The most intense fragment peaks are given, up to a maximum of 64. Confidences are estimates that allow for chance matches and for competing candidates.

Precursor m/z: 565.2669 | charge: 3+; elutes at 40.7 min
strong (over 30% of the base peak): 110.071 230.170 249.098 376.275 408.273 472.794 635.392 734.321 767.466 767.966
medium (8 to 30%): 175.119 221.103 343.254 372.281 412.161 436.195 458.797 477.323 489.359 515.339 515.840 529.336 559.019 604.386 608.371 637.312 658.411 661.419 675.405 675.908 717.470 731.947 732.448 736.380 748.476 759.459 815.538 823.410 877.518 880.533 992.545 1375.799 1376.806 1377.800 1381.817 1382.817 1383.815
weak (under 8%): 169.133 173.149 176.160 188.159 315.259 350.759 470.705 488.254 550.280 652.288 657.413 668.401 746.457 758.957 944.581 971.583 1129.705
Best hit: [TMT6plex]-EEMDHSVSPFMR
Est. probability: 0.90
Mods: a TMT 6/10/11-plex tag on the N-terminus
Molecular formula: C69[13C]4H113N18[15N]O23S2
Calculated mass: 1692.7803 Da
Precursor error: -0.8 ppm
Matched intensity: 21%
Bonds covered: 7 of 11
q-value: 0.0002
Protein match: Sulfotransferase 1 family member D1 (Sult1d1, Q3UZZ6)
Order taken from the database: E1-E2, M3-D4, P9-M11
Annotation: 175.119 -> y1, 550.280 -> y4, 637.312 -> y5, 736.380 -> y6, 823.410 -> y7, 488.254 -> b2, 734.321 -> b4, 436.195 -> b5^2, 470.705 -> b6-H2O^2, 110.071 -> imm H, 230.170 -> cleaved tag
Another precursor seems to contribute: [TMT6plex]-LK[TMT6plex]DELASTK[TMT6plex], 3+, precursor 564.69. Ions: 376.275 -> y1, 477.323 -> y2, 635.392 -> y4, 748.476 -> y5, 815.538 -> b3, 877.518 -> y6, 944.581 -> b4, 992.545 -> y7

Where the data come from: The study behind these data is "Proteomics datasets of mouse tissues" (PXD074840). Taxonomy: Mus musculus. The sample: strain: C57BL/6N; sex: male and female mixed in TMT set. Proteins were subjected to digestion with trypsin. Fragmentation: HCD; instrument: Orbitrap Exploris 240.